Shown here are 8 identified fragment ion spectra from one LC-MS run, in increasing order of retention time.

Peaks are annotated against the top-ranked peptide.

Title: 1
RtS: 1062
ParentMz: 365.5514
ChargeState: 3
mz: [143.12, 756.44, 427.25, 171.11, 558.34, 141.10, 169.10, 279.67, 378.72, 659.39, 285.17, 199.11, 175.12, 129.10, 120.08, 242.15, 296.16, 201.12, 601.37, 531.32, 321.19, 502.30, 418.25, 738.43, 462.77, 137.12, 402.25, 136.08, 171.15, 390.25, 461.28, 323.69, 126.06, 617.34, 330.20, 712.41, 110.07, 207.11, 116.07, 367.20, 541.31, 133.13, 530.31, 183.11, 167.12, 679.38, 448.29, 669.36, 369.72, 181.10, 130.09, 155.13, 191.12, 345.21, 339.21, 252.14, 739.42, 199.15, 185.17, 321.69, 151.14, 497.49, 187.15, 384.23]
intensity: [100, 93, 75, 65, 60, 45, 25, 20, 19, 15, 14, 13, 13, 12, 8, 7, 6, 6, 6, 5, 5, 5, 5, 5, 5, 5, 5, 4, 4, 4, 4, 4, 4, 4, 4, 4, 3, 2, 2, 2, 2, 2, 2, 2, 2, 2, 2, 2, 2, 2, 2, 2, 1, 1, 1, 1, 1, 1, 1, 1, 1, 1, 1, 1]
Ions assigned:
a2 143.12
y7 756.44
y8(2+) 427.25
b2 171.11
y5 558.34
internal-AP-CO 141.10
internal-AP 169.10
y5(2+) 279.67
y7(2+) 378.72
y6 659.39
y8(3+) 285.17
internal-PT 199.11
y1 175.12
b3 242.15
internal-PPT 296.16
b4-H2O 321.19
b5-H2O 418.25
y7-H2O 738.43
y9(2+) 462.77
y3 390.25
y4 461.28
y6(2+) 330.20
internal-APPT 367.20
y5-NH3 541.31
y7-H2O(2+) 369.72
internal-PT-H2O 181.10
b4 339.21
y7-NH3 739.42
internal-PASK 384.23
Leading candidate: AVAPPTPASKR [0.99]
Molecular formula: C48H83N15O14 | Matched intensity: 84% | Bond coverage: 8 of 10 | Order taken from the database: A1-V2, S9-K10

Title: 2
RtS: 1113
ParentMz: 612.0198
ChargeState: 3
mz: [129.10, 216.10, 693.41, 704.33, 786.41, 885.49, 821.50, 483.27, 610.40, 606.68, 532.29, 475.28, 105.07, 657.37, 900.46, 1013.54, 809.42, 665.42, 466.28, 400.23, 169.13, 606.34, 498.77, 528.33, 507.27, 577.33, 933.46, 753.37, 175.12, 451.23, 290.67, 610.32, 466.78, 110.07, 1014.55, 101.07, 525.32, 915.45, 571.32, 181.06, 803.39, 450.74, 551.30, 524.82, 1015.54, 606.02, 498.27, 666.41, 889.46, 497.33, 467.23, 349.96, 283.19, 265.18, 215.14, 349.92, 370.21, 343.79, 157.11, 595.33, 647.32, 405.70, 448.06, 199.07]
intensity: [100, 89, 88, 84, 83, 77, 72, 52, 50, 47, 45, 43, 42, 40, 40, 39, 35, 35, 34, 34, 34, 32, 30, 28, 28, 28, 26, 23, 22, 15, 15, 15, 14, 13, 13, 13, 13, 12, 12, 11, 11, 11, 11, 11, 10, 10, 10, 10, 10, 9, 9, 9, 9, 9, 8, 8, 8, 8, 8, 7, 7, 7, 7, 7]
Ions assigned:
b7 693.41
y6 786.41
y7 885.49
b8 821.50
b5 483.27
p-NH3(3+) M+1 606.68
b9(2+) 475.28
y5 657.37
y8 1013.54
a7 665.42
b9-H2O(2+) 466.28
y3 400.23
p-NH3(3+) 606.34
y8-NH3(2+) 498.77
y4 528.33
y8(2+) 507.27
y1 175.12
b6(2+) 290.67
immonium Q 101.07
b10(2+) M+1 525.32
y9(2+) 571.32
b10(2+) 524.82
p-H2O(3+) 606.02
y8-H2O(2+) 498.27
y1-H2O 157.11
Leading candidate: RPSAAPIKQVEEKPQR [0.99]
Molecular formula: C79H136N26O24 | Matched intensity: 50% | Bond coverage: 10 of 15 | Order taken from the database: R1-A5, P14-Q15

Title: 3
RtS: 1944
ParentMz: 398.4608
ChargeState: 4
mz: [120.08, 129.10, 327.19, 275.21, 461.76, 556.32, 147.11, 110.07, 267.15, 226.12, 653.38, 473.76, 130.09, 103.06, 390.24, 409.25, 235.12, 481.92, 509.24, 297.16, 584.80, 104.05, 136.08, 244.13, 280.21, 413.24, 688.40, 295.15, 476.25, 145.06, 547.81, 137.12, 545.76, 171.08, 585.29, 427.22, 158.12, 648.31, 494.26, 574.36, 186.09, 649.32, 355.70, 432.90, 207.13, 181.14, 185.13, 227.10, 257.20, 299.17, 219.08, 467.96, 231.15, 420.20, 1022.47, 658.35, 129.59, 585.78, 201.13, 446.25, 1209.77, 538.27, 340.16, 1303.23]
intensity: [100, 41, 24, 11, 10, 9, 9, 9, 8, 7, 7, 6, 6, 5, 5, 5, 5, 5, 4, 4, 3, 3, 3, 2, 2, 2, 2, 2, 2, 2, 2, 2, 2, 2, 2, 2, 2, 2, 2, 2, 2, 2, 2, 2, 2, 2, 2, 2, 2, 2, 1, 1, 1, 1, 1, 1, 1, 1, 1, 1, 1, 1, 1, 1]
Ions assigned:
immonium F 120.08
y1-H2O 129.10
y2 275.21
y8(2+) 461.76
y1 147.11
immonium H 110.07
a2 267.15
y1-NH3 130.09
y3 390.24
internal-PH 235.12
y12(3+) 481.92
b8(2+) 509.24
y10(2+) 584.80
immonium M 104.05
internal-KD 244.13
y7(2+) 413.24
y6 688.40
b2 295.15
internal-PHNALD 648.31
y5 574.36
internal-NA 186.09
y11(3+) 432.90
internal-PH-CO 207.13
internal-AL 185.13
y2-H2O 257.20
internal-NAL 299.17
internal-PHNA 420.20
y2-NH3(2+) 129.59
b4 538.27
Leading candidate: FFKDMPHNALDKK [0.99]
Molecular formula: C73H111N19O19S | Matched intensity: 68% | Bond coverage: 11 of 12 | Order taken from the database: A9-L10

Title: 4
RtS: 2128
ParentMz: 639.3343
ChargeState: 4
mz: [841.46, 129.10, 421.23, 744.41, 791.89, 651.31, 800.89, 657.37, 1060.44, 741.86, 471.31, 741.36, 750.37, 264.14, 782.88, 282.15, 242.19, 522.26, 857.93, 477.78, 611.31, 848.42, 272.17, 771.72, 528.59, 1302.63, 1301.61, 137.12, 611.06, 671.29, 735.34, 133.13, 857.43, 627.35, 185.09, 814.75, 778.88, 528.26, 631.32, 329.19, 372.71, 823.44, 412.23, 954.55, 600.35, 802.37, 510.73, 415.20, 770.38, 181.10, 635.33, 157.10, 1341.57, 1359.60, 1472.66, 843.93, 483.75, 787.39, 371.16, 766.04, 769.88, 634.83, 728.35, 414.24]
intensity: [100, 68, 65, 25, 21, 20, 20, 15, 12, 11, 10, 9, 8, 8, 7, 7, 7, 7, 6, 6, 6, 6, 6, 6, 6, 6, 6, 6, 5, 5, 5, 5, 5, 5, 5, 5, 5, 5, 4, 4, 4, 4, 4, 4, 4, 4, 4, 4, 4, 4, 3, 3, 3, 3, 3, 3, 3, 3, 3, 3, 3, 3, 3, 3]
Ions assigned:
y8 841.46
y8(2+) 421.23
y7 744.41
b15-H2O(2+) 791.89
b12(2+) 651.31
b15(2+) 800.89
y6 657.37
b14-NH3(2+) 741.86
y4 471.31
b14-H2O(2+) 741.36
b14(2+) 750.37
b2 242.19
b16(2+) M+1 857.93
y9(2+) 477.78
y23(4+) M+1 611.31
b16-H2O(2+) 848.42
y2 272.17
y22(3+) 771.72
b12 1301.61
y23(4+) 611.06
b16(2+) 857.43
y12(2+) 627.35
internal-PS 185.09
y6(2+) 329.19
y7(2+) 372.71
y8-H2O 823.44
y8-H2O(2+) 412.23
y9 954.55
y5 600.35
internal-PS-CO 157.10
internal-PSGE 371.16
p-H2O(4+) 634.83
b4 414.24
Leading candidate: IKGDAMGRVDEEPTTLPSGEAKPR [0.90]
Molecular formula: C107H180N32O38S | Matched intensity: 66% | Bond coverage: 12 of 23 | Order taken from the database: G3-D4, A5-E12, P13-T14, A21-K22, P23-R24

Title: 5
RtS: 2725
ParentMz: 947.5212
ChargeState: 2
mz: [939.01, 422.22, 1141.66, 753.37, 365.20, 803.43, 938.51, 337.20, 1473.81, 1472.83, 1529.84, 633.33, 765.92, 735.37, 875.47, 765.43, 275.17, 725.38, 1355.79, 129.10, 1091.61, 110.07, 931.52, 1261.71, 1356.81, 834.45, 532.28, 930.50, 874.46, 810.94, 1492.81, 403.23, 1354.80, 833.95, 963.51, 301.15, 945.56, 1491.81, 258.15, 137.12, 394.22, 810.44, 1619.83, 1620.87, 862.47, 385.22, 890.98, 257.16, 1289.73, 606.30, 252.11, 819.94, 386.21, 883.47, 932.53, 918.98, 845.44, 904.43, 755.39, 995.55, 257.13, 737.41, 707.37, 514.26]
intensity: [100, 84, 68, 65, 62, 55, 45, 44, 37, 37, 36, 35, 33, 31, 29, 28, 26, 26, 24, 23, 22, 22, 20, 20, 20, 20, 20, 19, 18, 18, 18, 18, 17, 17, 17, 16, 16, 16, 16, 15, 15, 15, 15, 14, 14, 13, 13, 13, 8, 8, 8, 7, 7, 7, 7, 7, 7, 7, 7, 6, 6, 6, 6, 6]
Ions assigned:
p-NH3(2+) 939.01
b5 422.22
y10 1141.66
b8 753.37
b4 365.20
y7 803.43
p-H2O(2+) 938.51
a4 337.20
b15-H2O 1473.81
y13 1472.83
y14 1529.84
y5 633.33
y14(2+) M+1 765.92
b8-H2O 735.37
y14(2+) 765.43
y2 275.17
y1-H2O 129.10
b11 1091.61
immonium H 110.07
y8 931.52
b13 1261.71
y15(2+) M+1 834.45
y4 532.28
b17(2+) 874.46
b16(2+) M+1 810.94
b15 M+1 1492.81
y3 403.23
y15(2+) 833.95
b10 963.51
b15 1491.81
y2-NH3 258.15
a5 394.22
b16(2+) 810.44
y16(2+) 862.47
y3-H2O 385.22
y17(2+) 890.98
y2-H2O 257.16
b7 606.30
internal-GGH 252.11
y3-NH3 386.21
internal-QQ 257.13
b15-H2O(2+) 737.41
y4-H2O 514.26
Leading candidate: LGGHGPSFPLKGITEQQK [0.99]
Molecular formula: C85H136N24O25 | Matched intensity: 81% | Bond coverage: 14 of 17 | Order taken from the database: P6-S7, P9-L10, G12-I13

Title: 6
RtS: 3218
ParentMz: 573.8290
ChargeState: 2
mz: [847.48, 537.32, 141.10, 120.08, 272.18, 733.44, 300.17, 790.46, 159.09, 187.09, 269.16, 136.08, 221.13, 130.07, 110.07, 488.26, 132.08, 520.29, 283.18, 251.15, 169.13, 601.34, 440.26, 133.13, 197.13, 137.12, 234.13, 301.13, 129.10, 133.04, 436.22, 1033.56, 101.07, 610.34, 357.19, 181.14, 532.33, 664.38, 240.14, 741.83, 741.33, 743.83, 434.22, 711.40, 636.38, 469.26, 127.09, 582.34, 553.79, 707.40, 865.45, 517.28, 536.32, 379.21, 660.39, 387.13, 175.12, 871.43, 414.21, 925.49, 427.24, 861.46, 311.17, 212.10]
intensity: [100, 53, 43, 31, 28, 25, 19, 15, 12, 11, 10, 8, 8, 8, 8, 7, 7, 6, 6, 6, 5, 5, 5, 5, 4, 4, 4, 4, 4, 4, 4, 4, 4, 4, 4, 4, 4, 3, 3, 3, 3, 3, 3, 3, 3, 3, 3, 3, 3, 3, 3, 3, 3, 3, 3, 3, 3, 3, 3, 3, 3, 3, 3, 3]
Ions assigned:
y9 847.48
y5 537.32
y2 272.18
y7 733.44
b2 300.17
y8 790.46
immonium W 159.09
y5(2+) 269.16
y5-NH3 520.29
internal-PV-CO 169.13
y4 440.26
internal-PV 197.13
internal-WGG 301.13
y10 1033.56
b6 610.34
b3 357.19
a6 582.34
y10(2+) 517.28
y1 175.12
b4 414.21
internal-GGPV 311.17
internal-GGP 212.10
Leading candidate: LWGGPVPPAPR [0.99]
Molecular formula: C55H83N15O12 | Matched intensity: 56% | Bond coverage: 8 of 10 | Order taken from the database: P5-V6, P8-A9

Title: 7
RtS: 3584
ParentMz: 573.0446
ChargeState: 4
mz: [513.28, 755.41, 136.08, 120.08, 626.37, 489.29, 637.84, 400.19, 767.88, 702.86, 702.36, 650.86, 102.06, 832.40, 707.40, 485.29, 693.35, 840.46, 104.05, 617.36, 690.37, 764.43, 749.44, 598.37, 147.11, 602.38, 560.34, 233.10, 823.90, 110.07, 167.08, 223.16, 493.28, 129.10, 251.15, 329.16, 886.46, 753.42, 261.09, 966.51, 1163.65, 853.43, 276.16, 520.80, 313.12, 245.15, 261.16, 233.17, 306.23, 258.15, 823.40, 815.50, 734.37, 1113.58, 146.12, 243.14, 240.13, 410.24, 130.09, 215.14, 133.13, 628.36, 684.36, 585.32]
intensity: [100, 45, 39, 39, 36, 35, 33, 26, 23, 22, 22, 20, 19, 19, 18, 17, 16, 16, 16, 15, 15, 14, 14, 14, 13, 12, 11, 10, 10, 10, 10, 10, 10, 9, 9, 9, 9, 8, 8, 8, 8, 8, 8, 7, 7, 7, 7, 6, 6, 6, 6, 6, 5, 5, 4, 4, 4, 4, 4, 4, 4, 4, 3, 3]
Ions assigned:
b5 513.28
b7 755.41
b6 626.37
y11(2+) 637.84
b4 400.19
y13(2+) 767.88
y12(2+) M+1 702.86
y12(2+) 702.36
immonium E 102.06
y14(2+) 832.40
a5 485.29
y12-H2O(2+) 693.35
immonium M 104.05
a6 598.37
y1 147.11
internal-EM-CO 233.10
y14-H2O(2+) M+1 823.90
y1-H2O 129.10
b3 329.16
internal-EM 261.09
y2 276.16
y2-H2O 258.15
y14-H2O(2+) 823.40
y7 815.50
internal-IE 243.14
y1-NH3 130.09
internal-IE-CO 215.14
y10-H2O(2+) 585.32
Leading candidate: RGDALIEMESEQDVQKALEK [0.99]
Molecular formula: C95H161N27O36S | Matched intensity: 55% | Bond coverage: 10 of 19 | Order taken from the database: R1-D3, S10-D13, V14-L18

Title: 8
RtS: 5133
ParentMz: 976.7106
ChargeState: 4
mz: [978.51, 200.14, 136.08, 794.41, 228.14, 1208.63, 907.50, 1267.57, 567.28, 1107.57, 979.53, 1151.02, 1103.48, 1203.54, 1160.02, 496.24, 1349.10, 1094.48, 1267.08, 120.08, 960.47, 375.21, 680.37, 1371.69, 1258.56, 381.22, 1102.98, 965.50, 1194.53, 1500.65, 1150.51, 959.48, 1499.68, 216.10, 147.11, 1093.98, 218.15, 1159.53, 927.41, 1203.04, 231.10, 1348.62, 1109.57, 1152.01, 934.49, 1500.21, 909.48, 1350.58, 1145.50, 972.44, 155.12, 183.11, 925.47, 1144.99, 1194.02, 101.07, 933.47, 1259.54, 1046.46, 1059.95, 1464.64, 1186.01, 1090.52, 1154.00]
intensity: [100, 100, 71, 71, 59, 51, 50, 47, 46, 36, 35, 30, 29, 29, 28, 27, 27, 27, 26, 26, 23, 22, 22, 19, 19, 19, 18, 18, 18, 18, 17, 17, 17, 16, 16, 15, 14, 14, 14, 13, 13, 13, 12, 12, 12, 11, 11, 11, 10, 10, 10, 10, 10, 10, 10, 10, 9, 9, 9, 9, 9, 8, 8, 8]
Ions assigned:
a2 200.14
immonium Y 136.08
y7 794.41
b2 228.14
y11 1208.63
y8 907.50
y5 567.28
y10 1107.57
b19-NH3(2+) 1151.02
b18(2+) M+1 1103.48
b20(2+) M+1 1203.54
b19(2+) M+1 1160.02
y4 496.24
b18-NH3(2+) 1094.48
b21(2+) 1267.08
immonium F 120.08
b3 375.21
y6 680.37
y12 1371.69
b21-NH3(2+) 1258.56
y3 381.22
b18(2+) 1102.98
b20-NH3(2+) 1194.53
b19-H2O(2+) 1150.51
internal-SQ 216.10
y1 147.11
b18-H2O(2+) 1093.98
y2 218.15
b19(2+) 1159.53
b20(2+) 1203.04
internal-TE 231.10
b22(2+) 1348.62
p-NH3(4+) 972.44
b20-H2O(2+) 1194.02
immonium Q 101.07
Leading candidate: NLFNEGNDVYREHDWNNSISQYTEALNIADYAK [0.99]
Molecular formula: C171H247N47O59 | Matched intensity: 67% | Bond coverage: 16 of 32 | Order taken from the database: N1-L2, N4-S18, E24-A25

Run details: Derived from Homo sapiens. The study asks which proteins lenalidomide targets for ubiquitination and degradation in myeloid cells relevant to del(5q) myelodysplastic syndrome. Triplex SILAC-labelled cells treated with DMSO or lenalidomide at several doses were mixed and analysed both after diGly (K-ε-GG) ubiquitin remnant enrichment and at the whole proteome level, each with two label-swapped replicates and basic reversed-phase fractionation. Recorded for this sample: extract: whole proteome; method: triplex SILAC (light/medium/heavy), basic reversed-phase fractionation, Q Exactive; silac mix: light DMSO, medium lenalidomide 1 uM, heavy lenalidomide 10 uM; fraction: 16. The proteins were cleaved with trypsin. Fragmented using HCD.